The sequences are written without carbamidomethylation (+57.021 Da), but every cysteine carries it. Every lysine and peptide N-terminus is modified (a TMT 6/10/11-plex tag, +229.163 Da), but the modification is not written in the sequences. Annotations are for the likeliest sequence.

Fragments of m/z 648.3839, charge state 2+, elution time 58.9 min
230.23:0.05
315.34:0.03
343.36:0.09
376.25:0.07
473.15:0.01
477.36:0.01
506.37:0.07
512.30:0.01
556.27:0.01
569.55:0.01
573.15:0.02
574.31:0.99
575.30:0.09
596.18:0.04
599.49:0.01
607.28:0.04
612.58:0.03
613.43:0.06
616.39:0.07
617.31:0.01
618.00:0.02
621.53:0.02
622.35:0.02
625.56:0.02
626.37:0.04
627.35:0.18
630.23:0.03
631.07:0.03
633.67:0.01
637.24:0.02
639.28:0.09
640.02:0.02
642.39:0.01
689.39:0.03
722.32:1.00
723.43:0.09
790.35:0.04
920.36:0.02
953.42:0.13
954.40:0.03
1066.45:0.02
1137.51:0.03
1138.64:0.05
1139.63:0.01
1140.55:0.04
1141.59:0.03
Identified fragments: 376.25: y1, 574.31: y3, 689.39: y4, 790.35: y5, 953.42: y6, 343.36: b1, 506.37: b2, 607.28: b3, 722.32: b4, 315.34: a1, 639.28: precursor-H2O 2+, 575.30: y3 isotope, 723.43: b4 isotope, 954.40: y6 isotope
Suggested sequence: IYTDPTK, near certain, 99%
Modified residues: only the fixed ones | Calculated mass: 1294.7538 Da | Explained intensity: 74% | Bonds covered: 5 of 6 | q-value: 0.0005 | Protein: General transcription factor 3C polypeptide 5 (Gtf3c5, Q8R2T8) | Taxon: Mus musculus

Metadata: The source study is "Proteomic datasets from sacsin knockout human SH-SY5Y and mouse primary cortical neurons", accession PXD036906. The material is from Mus musculus. Protein digestion was performed with trypsin. Fragment ions were generated by CID. Low-resolution MS/MS; allow 0.5 m/z on fragment masses.